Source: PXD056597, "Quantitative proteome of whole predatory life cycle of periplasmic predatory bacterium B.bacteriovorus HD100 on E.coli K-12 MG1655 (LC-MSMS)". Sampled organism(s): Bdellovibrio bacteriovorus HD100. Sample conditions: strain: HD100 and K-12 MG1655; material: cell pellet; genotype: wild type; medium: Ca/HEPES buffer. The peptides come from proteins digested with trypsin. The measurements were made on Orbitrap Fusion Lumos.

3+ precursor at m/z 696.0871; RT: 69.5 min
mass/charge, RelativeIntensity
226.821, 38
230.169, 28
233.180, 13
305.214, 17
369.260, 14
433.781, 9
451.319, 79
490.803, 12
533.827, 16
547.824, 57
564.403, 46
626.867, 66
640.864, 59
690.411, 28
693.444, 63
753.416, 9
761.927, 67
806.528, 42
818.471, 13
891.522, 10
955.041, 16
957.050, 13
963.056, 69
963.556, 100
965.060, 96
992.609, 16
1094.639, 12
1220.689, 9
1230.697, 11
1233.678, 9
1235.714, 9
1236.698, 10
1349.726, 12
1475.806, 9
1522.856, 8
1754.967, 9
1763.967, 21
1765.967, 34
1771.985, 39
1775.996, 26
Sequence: [TMTpro]-K[TMTpro]ENNWLEIK[TMTpro] [0.99]
Mods: a TMTpro tag on the N-terminus, a TMTpro tag on K1 and a TMTpro tag on K9 | Calculated monoisotopic mass: 2085.2404 Da | Precursor mass error: -0.5 ppm | Intensity explained: 47% | Cleavages seen: 8 of 8 | Protein's organism: Bdellovibrio bacteriovorus | Precursor neutral mass: 2085.239 Da
Assignments: whole tag at 305.214 | b1++ at 369.260 | b2++ at 433.781 | y1 at 451.319 | b3++ at 490.803 | b4++ at 547.824 | y2 at 564.403 | b5++ at 640.864 | precursor-NH3+++ at 690.411 | y3 at 693.444 | b7-NH3++ at 753.416 | b7++ at 761.927 | y4 at 806.528 | b8++ at 818.471 | y5 at 992.609 | b4 at 1094.639 | y7 at 1220.689 | y8 at 1349.726 | b7 at 1522.856